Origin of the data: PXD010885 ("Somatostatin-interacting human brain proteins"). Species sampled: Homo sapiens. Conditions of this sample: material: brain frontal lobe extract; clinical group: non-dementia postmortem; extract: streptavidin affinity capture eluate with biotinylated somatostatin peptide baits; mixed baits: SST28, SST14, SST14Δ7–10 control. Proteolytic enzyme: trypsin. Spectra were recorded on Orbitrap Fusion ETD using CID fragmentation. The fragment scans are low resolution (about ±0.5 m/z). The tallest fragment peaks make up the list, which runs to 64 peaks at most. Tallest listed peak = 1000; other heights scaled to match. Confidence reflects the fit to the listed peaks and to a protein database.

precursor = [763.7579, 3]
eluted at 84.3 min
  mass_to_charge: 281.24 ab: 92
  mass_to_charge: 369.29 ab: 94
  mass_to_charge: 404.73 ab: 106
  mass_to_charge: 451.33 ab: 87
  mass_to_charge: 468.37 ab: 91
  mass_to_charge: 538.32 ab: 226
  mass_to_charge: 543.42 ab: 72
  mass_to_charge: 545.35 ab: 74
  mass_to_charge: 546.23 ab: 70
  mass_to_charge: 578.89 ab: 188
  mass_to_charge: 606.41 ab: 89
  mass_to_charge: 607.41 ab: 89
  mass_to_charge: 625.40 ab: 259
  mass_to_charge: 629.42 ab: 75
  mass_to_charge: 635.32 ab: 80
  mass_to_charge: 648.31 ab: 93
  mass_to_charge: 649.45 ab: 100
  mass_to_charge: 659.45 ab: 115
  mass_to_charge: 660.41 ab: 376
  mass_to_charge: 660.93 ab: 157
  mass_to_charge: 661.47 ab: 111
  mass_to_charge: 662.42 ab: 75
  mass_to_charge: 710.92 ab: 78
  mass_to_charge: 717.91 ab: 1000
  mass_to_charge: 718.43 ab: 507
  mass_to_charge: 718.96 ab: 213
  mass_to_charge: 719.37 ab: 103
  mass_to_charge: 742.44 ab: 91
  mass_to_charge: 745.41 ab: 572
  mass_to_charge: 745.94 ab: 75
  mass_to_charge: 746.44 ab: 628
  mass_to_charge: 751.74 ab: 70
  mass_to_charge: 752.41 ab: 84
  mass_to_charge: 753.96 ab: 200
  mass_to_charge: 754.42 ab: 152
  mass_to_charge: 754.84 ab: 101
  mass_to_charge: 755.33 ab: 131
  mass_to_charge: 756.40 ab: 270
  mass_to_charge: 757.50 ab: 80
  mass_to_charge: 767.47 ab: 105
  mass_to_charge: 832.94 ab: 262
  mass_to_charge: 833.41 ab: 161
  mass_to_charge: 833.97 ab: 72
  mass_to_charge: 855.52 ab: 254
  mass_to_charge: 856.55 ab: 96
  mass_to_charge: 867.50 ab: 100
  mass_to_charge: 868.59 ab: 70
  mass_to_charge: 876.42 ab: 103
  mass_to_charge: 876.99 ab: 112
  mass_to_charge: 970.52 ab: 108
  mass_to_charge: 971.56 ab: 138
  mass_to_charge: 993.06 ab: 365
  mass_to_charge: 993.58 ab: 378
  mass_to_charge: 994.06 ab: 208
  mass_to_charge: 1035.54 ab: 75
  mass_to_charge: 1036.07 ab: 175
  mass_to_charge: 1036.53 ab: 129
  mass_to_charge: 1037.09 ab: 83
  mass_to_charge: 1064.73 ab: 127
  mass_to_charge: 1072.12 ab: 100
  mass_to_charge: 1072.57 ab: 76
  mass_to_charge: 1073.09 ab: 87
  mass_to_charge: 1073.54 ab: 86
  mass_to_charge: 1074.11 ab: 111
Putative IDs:
1. [iTRAQ8plex]-K[iTRAQ8plex]AYGGAYDVMSSK[iTRAQ8plex] (firm, 99%)
Mods: an iTRAQ 8-plex tag on the N-terminus, an iTRAQ 8-plex tag on K1 and an iTRAQ 8-plex tag on K13 | Calculated monoisotopic mass: 2288.2603 Da | Precursor error: -3.7 ppm | Cleavages seen: 11 of 12 | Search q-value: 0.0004 | Measured neutral mass: 2288.252 Da
Explained peaks:
369.29 b(1)²⁺
404.73 b(2)²⁺
451.33 y(1)
538.32 y(2)
543.42 b(5)²⁺
578.89 b(6)²⁺
625.40 y(3)
717.91 b(8)²⁺
756.40 y(4)
757.50 y(4) 13C
767.47 b(9)²⁺
832.94 b(10)²⁺
855.52 y(5)
856.55 y(5) 13C
867.50 b(11)-H2O²⁺
876.42 b(11)²⁺
970.52 y(6)
971.56 b(3)